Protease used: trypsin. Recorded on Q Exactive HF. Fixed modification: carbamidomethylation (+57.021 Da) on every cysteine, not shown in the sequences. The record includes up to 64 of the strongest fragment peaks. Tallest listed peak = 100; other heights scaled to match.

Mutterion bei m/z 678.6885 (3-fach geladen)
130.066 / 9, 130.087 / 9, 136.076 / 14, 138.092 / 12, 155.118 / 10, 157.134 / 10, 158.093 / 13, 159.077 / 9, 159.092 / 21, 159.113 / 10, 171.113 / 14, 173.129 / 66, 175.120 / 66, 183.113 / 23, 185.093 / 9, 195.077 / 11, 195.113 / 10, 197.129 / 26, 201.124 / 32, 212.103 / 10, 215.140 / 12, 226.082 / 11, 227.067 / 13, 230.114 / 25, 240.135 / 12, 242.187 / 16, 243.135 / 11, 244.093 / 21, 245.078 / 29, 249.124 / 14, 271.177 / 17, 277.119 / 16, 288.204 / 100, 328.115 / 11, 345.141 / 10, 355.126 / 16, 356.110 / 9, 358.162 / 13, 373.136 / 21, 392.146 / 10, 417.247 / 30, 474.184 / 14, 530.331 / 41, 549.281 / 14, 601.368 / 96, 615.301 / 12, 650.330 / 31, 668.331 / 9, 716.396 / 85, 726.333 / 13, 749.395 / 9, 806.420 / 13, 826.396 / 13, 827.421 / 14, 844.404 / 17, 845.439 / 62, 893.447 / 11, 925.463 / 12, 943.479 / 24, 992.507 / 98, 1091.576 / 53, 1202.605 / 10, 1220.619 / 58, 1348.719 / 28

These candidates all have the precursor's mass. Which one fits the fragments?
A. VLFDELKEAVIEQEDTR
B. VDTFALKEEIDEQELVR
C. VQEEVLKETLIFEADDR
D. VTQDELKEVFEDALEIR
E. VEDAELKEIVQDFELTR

D fits best.

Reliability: confident
Fragment assignments: 158.093 = y1-17, 173.129 = a2, 175.120 = y1, 183.113 = b2-18, 201.124 = b2, 212.103 = int TQ-18, 215.140 = int EL-28, 227.067 = int DE-18, 230.114 = int TQ, 242.187 = int LK, 243.135 = int EL, 244.093 = int QD, 245.078 = int DE, 249.124 = int FE-28, 271.177 = y2-17, 277.119 = int FE, 288.204 = y2, 345.141 = int TQD, 355.126 = int QDE-18, 358.162 = int DEL, 373.136 = int QDE, 392.146 = int FED, 417.247 = y3, 474.184 = int TQDE, 530.331 = y4, 601.368 = y5, 668.331 = b6-18, 716.396 = y6, 827.421 = y7-18, 845.439 = y7, 925.463 = b8-18, 943.479 = b8, 992.507 = y8, 1091.576 = y9, 1202.605 = y10-18, 1220.619 = y10, 1348.719 = y11